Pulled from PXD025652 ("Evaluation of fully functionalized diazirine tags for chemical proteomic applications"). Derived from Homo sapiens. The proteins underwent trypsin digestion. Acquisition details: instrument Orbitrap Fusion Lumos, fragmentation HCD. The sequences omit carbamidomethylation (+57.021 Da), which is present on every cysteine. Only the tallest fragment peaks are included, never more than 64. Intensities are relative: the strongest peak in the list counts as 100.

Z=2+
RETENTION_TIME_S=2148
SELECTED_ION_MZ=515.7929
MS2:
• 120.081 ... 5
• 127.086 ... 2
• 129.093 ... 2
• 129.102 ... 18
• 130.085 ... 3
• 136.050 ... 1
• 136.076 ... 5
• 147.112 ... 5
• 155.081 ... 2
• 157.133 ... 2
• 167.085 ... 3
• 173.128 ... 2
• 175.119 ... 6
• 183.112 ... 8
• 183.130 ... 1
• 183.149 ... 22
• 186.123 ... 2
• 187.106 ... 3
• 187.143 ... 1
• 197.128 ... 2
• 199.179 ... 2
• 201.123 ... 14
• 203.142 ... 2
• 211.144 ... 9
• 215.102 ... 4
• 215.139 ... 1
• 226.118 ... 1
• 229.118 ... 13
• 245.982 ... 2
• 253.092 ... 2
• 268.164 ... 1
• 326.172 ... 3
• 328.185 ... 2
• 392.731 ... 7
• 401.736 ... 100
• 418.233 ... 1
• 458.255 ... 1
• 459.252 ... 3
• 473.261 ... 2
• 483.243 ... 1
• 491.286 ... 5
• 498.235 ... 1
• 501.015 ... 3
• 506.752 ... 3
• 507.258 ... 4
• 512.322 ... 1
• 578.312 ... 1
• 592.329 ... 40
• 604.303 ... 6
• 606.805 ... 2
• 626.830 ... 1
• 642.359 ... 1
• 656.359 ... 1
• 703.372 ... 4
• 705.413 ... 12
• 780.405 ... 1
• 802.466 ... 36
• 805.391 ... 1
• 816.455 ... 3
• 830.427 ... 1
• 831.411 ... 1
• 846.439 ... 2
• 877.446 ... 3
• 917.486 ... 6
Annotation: y1 +K at 147.11 | y5 at 491.29 | y6 +T at 592.33 | y7 +I at 705.41 | y8 +P at 802.47 | y8^2 at 401.74 | y9 +D at 917.49 | y9^2 at 459.25 | b2 +LD at 229.12 | b3 +P at 326.17 | y1-18 at 129.10 | y1-17 at 130.09 | y8-18^2 at 392.73 | a2 at 201.12 | internal PI-28 at 183.15 | internal IT-28 at 187.14 | internal IT-18 at 197.13 | internal PI at 211.14 | internal IT at 215.14
Putative peptide: LDPITSSGIK, very high
Modifications: none
Elemental formula: C45H79N11O16
Calculated monoisotopic mass: 1029.5706 Da
Error: +0.6 ppm
Explained intensity: 74%
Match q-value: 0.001
From protein: Lysophosphatidylserine lipase ABHD12 (ABHD12, Q8N2K0)
Protein positions: 302-311
Measured neutral mass: 1029.571 Da
Termini: one end was not made by the enzyme